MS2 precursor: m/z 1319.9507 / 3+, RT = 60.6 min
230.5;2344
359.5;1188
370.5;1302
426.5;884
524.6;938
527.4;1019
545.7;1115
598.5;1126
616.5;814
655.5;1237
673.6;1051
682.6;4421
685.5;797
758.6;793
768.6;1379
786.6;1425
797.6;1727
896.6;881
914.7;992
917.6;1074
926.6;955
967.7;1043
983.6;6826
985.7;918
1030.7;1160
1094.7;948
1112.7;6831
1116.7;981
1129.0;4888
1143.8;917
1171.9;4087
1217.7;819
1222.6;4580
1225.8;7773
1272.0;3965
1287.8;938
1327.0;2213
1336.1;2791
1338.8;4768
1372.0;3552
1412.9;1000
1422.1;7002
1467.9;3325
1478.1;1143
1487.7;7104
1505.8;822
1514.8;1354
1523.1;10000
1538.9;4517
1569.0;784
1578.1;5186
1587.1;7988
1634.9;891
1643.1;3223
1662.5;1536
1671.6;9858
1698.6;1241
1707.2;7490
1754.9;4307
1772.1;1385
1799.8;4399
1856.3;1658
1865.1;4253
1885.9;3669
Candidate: TQEGEAGLQAMTAQVTSPSGKMSEAEIIEGEDSAYSVR
Reliability: 0.99
PTMs: none; Molecular formula: C163H265N45O65S2; Theoretical neutral mass: 3956.8256 Da; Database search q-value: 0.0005
Peak identities:
230.5;2344 = none
359.5;1188 = none
370.5;1302 = none
426.5;884 = none
524.6;938 = y4+
527.4;1019 = b5-H2O+
545.7;1115 = none
598.5;1126 = none
616.5;814 = b6+
655.5;1237 = b7-H2O+
673.6;1051 = none
682.6;4421 = y6+
685.5;797 = none
758.6;793 = none
768.6;1379 = b8-H2O+
786.6;1425 = b8+
797.6;1727 = y7+
896.6;881 = b9-H2O+
914.7;992 = b9+
917.6;1074 = none
926.6;955 = y8+
967.7;1043 = b10-H2O+
983.6;6826 = y9+
985.7;918 = b10+
1030.7;1160 = none
1094.7;948 = none
1112.7;6831 = y10+
1116.7;981 = b11+
1129.0;4888 = none
1143.8;917 = none
1171.9;4087 = y22++
1217.7;819 = b12+
1222.6;4580 = none
1225.8;7773 = y11+
1272.0;3965 = y24++
1287.8;938 = none
1327.0;2213 = y25-H2O++
1336.1;2791 = y25++
1338.8;4768 = y12+
1372.0;3552 = none
1412.9;1000 = y27-H2O++
1422.1;7002 = y27++
1467.9;3325 = y13+
1478.1;1143 = none
1487.7;7104 = y28++
1505.8;822 = none
1514.8;1354 = none
1523.1;10000 = y29++
1538.9;4517 = y14+
1569.0;784 = none
1578.1;5186 = y30-H2O++
1587.1;7988 = y30++
1634.9;891 = none
1643.1;3223 = none
1662.5;1536 = none
1671.6;9858 = none
1698.6;1241 = y33-H2O++
1707.2;7490 = none
1754.9;4307 = y16+
1772.1;1385 = y34++
1799.8;4399 = none
1856.3;1658 = none
1865.1;4253 = y36++
1885.9;3669 = y17+

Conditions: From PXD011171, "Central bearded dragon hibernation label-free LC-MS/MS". The sample derives from Pogona vitticeps. The protease used was trypsin. MS used: Orbitrap Fusion Lumos. Low-resolution MS/MS; allow 0.5 m/z on fragment masses.